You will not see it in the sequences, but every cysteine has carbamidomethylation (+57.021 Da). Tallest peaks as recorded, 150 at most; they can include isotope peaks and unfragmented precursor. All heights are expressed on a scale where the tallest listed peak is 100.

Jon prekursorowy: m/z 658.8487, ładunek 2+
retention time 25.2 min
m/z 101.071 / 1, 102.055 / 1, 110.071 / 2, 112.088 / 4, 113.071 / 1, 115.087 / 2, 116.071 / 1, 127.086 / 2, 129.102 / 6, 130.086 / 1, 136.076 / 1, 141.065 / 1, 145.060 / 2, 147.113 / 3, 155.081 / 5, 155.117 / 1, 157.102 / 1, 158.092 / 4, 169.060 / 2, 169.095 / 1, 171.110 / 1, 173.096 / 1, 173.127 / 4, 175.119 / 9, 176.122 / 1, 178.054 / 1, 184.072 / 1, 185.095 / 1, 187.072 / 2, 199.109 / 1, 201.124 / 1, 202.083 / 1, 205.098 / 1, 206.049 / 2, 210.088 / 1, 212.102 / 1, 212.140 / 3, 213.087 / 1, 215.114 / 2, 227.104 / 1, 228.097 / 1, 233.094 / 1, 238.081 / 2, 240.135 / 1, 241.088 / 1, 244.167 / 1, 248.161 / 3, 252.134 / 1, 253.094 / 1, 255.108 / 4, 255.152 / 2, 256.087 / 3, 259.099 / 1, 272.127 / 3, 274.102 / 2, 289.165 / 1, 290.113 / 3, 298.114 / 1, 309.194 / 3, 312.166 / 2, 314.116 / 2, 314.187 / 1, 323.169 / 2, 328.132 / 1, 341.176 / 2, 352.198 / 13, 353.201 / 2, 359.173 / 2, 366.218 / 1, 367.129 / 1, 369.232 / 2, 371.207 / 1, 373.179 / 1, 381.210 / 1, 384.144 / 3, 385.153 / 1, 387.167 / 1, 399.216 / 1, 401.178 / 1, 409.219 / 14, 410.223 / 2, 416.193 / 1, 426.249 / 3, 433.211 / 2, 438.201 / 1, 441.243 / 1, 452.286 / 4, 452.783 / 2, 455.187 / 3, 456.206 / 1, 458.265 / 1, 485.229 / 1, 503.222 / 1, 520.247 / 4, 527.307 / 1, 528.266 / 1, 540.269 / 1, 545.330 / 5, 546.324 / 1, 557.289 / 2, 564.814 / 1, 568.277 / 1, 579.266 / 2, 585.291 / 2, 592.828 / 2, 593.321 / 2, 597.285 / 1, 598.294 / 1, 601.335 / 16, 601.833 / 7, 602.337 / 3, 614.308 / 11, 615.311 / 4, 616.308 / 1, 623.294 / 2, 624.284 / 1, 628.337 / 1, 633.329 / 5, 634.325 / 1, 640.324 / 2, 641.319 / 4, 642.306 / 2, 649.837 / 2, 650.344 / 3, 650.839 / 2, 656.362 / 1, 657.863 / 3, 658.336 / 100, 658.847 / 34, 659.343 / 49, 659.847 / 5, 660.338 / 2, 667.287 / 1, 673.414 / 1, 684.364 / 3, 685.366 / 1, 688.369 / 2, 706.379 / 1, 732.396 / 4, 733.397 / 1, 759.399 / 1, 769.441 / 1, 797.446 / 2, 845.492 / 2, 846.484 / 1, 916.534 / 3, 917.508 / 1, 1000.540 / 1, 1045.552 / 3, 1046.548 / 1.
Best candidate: DREALVISGSGGR
Reliability: confident
Mods: none
Calculated monoisotopic mass: 1315.6844 Da
Mass error: -1.2 ppm
Intensity explained: 42%
Bonds covered: 10 of 12
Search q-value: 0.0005
Protein's organism: Mus musculus
Order not fixed by the main ion series: G9-S10
Annotated peaks: imm E 102.055, imm R-17 112.088, y1-17 158.092, y1 175.119, y1 13C 176.122, int. GSG-18 184.072, int. GSG 202.083, y2-17 215.114, b2-17 255.108, int. GSGG 259.099, b2 272.127, y3 289.165, y4-17 359.173, a3 373.179, b3-17 384.144, b3-17 13C 385.153, b7(2+) 399.216, b3 401.178, y5-17 416.193, y5 433.211, b4-17 455.187, y6-17 503.222, y6 520.247, b5-17 568.277, b5 585.291, y12-17(2+) 592.828, y12-17(2+) 13C 593.321, y12(2+) 601.335, y12(2+) 13C 601.833, y12(2+) 13C2 602.337, y7 633.329, y7 13C 634.325, prec-18(2+) 649.837, prec-17(2+) 650.344, prec-17(2+) 13C 650.839, a6 656.362, prec(2+) 658.847, prec(2+) 13C 659.343, prec(2+) 13C2 659.847, prec(2+) 13C3 660.338, b6 684.364, b6 13C 685.366, y8 732.396, y8 13C 733.397, b7 797.446, y9 845.492, y9 13C 846.484, y10 916.534, y11 1045.552, y11 13C 1046.548

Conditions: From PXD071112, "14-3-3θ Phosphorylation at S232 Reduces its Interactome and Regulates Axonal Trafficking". The sample under study is from Mus musculus. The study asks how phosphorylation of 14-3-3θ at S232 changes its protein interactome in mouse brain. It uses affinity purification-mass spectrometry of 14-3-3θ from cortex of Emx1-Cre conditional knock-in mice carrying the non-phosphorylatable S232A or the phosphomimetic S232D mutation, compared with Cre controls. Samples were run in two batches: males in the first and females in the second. Recorded for this sample: material: cerebral cortex; genotype: 14-3-3θ S232A knock-in; sex: male; time: 3 months of age; extract: anti-14-3-3θ immunoprecipitation. Proteins were proteolysed with trypsin. The measurements used LTQ Orbitrap Velos as the mass spectrometer and HCD for fragmentation.